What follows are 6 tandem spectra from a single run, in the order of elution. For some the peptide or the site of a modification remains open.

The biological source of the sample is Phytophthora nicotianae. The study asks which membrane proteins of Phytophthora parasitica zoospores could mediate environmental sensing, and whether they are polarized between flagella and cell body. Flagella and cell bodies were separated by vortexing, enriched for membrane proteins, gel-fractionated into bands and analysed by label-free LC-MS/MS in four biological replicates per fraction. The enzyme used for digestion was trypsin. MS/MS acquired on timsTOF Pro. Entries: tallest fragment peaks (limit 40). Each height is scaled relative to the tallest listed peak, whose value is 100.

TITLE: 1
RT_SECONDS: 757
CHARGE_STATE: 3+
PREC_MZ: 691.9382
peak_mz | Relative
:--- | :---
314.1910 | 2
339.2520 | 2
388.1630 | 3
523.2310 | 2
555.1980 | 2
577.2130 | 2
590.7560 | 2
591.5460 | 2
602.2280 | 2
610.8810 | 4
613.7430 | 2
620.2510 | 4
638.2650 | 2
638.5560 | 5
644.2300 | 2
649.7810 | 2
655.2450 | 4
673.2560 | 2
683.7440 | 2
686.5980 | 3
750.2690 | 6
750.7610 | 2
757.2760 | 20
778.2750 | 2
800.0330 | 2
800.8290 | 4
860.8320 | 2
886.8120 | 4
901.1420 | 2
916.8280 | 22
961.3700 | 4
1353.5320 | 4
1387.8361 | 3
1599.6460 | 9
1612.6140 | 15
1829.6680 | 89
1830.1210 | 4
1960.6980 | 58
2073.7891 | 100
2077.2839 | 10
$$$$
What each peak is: y6^2+ = 388.1630; y4 = 523.2310; y5-18 = 620.2510; y5 = 638.2650; y13^2+ = 757.2760; y15^2+ = 886.8120; y8 = 961.3700; y12 = 1353.5320; y14 = 1612.6140; y16 = 1829.6680; y17 = 1960.6980; parent = 2073.7891
What it could be: {"IMGC(cam)VC(cam)DGGYEGHDC(cam)SSR(me)": "70%", "IMGC(cam)VC(cam)DGGYEGHD(me)C(cam)SSR": "15%", "other": "15%"}
Too few site-determining ions to place the modification firmly.
Precursor neutral mass: 2072.793 Da

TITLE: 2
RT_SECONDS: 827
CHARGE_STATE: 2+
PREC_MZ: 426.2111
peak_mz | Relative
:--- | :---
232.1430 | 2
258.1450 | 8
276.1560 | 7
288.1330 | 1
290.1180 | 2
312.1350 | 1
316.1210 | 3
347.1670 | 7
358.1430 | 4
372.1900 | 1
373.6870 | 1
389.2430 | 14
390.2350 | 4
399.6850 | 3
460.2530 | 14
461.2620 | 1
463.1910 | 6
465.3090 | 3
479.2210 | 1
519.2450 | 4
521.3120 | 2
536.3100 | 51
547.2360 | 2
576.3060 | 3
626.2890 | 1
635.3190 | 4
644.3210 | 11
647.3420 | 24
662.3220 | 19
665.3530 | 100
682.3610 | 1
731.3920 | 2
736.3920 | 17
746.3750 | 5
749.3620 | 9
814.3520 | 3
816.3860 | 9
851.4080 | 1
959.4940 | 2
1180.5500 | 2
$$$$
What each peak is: y2-18 = 258.1450; y2 = 276.1560; y3 = 389.2430; b4 = 463.1910; int(EFIE) = 519.2450; y4 = 536.3100; y5-18 = 647.3420; y5 = 665.3530; y6 = 736.3920
What it could be: {"DAEFIEK": "99%"}
Precursor mass error: +0.5 ppm
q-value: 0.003
Precursor neutral mass: 850.408 Da
Residues the ladder does not order: E6-K7

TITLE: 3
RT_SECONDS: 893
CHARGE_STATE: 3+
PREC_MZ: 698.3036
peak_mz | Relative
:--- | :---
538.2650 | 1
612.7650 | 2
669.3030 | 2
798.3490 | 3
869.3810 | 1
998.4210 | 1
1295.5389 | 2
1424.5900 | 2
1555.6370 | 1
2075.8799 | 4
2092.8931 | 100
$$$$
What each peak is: y4 = 538.2650; b11^2+ = 612.7650; y5 = 669.3030; y6 = 798.3490; y7 = 869.3810; y8 = 998.4210; b12 = 1295.5389; b13 = 1424.5900; b14 = 1555.6370; parent = 2092.8931
What it could be: {"DAENEHKGDVEAEMAEYR": "90%"}
Precursor mass error: +4.1 ppm
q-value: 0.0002
Precursor neutral mass: 2091.889 Da
Residues the ladder does not order: D1-V10, A15-R18

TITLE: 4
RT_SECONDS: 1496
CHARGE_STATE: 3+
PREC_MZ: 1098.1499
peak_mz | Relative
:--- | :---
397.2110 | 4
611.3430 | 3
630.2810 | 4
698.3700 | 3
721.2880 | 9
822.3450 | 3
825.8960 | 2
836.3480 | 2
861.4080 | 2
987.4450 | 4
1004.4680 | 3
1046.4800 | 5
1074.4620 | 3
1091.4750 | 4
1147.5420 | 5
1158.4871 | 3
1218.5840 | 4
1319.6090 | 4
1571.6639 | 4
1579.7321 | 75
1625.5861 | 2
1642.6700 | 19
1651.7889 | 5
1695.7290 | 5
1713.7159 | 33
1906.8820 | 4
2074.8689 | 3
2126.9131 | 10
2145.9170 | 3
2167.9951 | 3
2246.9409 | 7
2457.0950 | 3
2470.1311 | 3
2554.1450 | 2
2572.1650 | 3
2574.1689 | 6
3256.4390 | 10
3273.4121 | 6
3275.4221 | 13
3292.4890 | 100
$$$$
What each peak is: y3 = 397.2110; y5 = 611.3430; y6 = 698.3700; y15^2+ = 825.8960; b8 = 836.3480; y16^2+ = 861.4080; y19^2+ = 1004.4680; y9 = 1046.4800; y10 = 1147.5420; y11 = 1218.5840; y12 = 1319.6090; y14 = 1579.7321; b16 = 1642.6700; b17 = 1713.7159; y18 = 1906.8820; b20 = 2074.8689; b21 = 2145.9170; y20 = 2167.9951; b22 = 2246.9409; y23 = 2457.0950
What it could be: {"SDASTC(pam)VTSTTC(cam)TGQAAPYTATSC(cam)TSTLSYK": "35%", "other": "65%"}
Precursor neutral mass: 3291.428 Da

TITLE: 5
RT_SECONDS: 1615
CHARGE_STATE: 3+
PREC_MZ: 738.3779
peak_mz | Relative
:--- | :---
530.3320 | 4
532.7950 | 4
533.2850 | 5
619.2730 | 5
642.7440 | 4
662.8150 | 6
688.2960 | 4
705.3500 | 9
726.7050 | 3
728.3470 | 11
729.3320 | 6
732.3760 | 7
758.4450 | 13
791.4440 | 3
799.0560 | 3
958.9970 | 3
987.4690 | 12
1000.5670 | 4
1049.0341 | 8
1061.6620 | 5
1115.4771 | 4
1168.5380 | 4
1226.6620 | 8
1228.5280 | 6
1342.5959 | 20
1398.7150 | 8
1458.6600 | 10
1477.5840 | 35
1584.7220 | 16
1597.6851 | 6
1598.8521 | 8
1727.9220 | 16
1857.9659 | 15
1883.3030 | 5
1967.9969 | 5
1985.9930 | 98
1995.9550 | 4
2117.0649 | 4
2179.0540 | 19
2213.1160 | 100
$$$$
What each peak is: y5 = 530.3320; b12^2+ = 728.3470; parent-18^3+ = 732.3760; y7 = 758.4450; b8 = 987.4690; y9 = 1000.5670; y18-17^2+ = 1049.0341; y11 = 1226.6620; b11 = 1342.5959; b13 = 1584.7220; y14 = 1598.8521; y15 = 1727.9220; y17-18 = 1967.9969; y17 = 1985.9930; parent = 2213.1160
What it could be: {"VQEEEE(me)KTPEELEVLNVGK": "30%", "VQEEEEK(me)TPEELEVLNVGK": "20%", "VQEEE(me)EKTPEELEVLNVGK": "15%", "VQE(me)EEEKTPEELEVLNVGK": "10%", "other": "25%"}
Too few site-determining ions to place the modification firmly.
Precursor neutral mass: 2212.112 Da

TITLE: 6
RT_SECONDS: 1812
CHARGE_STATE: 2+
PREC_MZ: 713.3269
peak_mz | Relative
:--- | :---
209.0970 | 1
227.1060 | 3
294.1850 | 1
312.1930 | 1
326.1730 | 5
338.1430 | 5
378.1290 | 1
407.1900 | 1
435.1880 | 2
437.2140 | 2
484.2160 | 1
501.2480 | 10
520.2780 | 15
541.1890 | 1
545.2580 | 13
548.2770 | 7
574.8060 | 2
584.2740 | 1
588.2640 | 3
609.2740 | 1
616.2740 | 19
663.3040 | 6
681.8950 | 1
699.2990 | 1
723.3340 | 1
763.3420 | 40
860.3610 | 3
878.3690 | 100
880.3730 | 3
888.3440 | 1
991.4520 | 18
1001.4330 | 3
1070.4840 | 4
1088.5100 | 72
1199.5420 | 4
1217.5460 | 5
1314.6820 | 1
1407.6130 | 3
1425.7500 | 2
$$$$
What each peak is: int(PID) = 326.1730; int(DFD) = 378.1290; a4 = 407.1900; b4 = 435.1880; y3-17 = 484.2160; y3 = 501.2480; a5 = 520.2780; b5 = 548.2770; int(PIDFD) = 588.2640; y9^2+ = 609.2740; y4 = 616.2740; b6 = 663.3040; y5 = 763.3420; y6-18 = 860.3610; y6 = 878.3690; y7 = 991.4520; y8-18 = 1070.4840; y8 = 1088.5100; y9-18 = 1199.5420; y9 = 1217.5460
What it could be: {"E(-h2o)PEPIDFDYYR": "80%", "EPE(-h2o)PIDFDYYR": "10%"}
Too few site-determining ions to place the modification firmly.
Precursor neutral mass: 1424.639 Da